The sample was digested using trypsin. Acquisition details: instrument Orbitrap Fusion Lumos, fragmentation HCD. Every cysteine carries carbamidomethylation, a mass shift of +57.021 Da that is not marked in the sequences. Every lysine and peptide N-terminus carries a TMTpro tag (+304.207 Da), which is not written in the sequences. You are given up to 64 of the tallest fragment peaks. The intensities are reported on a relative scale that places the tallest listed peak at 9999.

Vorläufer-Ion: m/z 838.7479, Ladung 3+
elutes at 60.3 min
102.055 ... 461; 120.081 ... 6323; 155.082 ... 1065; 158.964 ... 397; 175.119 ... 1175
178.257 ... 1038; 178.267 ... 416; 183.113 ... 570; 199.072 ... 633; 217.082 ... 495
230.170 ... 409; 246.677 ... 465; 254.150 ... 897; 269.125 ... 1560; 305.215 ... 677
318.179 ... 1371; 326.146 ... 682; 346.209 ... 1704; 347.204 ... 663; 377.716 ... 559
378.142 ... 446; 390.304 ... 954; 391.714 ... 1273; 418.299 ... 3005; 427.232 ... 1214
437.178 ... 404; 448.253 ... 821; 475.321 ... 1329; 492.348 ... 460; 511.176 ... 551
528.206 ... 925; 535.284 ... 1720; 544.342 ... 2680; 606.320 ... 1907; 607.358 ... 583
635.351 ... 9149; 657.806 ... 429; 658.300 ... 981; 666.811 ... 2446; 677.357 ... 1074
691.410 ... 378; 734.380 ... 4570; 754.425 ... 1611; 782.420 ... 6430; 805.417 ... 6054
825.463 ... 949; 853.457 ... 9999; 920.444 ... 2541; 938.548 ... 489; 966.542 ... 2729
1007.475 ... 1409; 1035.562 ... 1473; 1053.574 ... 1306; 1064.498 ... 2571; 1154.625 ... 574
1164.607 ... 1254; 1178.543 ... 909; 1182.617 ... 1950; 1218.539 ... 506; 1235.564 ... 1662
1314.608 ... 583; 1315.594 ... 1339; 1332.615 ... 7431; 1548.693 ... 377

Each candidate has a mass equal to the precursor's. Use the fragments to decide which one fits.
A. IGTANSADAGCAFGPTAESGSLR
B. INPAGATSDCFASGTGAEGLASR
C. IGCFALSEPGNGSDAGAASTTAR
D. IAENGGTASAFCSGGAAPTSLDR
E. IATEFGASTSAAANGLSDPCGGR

Answer: C

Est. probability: 99%
Ion assignments:
175.119	y1
347.204	y3
448.253	y4
535.284	y5
606.320	y6
677.357	y7
734.380	y8
805.417	y9
920.444	y10
1007.475	y11
1064.498	y12
1178.543	y13
1235.564	y14
1332.615	y15
666.811	y15^2+
1548.693	y17
418.299	b1
475.321	b2
635.351	b3
782.420	b4
853.457	b5
966.542	b6
1053.574	b7
1182.617	b8
1218.539	y14-NH3
1314.608	y15-H2O
1315.594	y15-NH3
657.806	y15-H2O^2+
658.300	y15-NH3^2+
1035.562	b7-H2O
1164.607	b8-H2O
390.304	a1
607.358	a3
754.425	a4
825.463	a5
938.548	a6
1154.625	a8
155.082	internal PG
199.072	internal SE-H2O
217.082	internal SE
269.125	internal PGN
326.146	internal PGNG
528.206	internal PGNGSD
102.055	imm. E
120.081	imm. F
305.215	whole tag